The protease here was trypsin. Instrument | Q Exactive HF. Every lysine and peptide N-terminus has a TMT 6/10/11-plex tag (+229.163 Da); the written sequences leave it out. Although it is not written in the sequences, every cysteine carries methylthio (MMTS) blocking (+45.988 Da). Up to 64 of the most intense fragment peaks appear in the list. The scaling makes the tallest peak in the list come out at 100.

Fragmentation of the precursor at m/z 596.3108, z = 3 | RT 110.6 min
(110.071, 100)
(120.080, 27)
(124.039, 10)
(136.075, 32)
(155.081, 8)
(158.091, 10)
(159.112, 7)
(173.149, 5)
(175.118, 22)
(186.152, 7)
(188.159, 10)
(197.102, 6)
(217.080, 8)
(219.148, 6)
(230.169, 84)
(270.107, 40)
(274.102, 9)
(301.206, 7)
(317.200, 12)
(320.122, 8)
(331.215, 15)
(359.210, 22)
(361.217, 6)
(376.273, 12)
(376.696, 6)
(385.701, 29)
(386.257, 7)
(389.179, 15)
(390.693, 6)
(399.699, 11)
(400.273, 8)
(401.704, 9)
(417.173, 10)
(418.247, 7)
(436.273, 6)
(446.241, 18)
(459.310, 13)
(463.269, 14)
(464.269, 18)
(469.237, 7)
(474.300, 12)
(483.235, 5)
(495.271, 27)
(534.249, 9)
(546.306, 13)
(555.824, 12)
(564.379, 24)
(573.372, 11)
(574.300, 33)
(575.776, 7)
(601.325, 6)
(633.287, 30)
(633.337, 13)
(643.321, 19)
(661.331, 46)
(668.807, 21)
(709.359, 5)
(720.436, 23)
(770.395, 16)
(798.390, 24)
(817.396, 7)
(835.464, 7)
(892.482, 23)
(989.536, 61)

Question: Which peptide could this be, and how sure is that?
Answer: ESQSHPGDFVLSVR
Confidence in the match: firm

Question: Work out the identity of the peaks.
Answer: 175.12 [y1]; 361.22 [y3]; 474.30 [y4]; 573.37 [y5]; 720.44 [y6]; 835.46 [y7]; 892.48 [y8]; 989.54 [y9]; 495.27 [y9 2+]; 359.21 [b1]; 446.24 [b2]; 574.30 [b3]; 661.33 [b4]; 798.39 [b5]; 399.70 [b5 2+]; 534.25 [b8 2+]; 158.09 [y1-NH3]; 643.32 [b4-H2O]; 390.69 [b5-H2O 2+]; 331.22 [a1]; 418.25 [a2]; 546.31 [a3]; 633.34 [a4]; 770.40 [a5]; 155.08 [PG internal]; 270.11 [PGD internal]; 320.12 [GDF internal]; 417.17 [PGDF internal]; 110.07 [imm(H)]; 120.08 [imm(F)]; 230.17 [tag ion]

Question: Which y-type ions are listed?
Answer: y1, y3, y4, y5, y6, y7, y8 and y9.

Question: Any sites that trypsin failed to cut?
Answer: Zero missed sites.

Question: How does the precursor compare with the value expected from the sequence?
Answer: With a calculated m/z of 596.3144, the error comes to -6.0 ppm.

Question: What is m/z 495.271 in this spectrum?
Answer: The ion observed at m/z 495.271 is y9 2+. It represents the last 9 residues (PGDFVLSVR), charge 2+.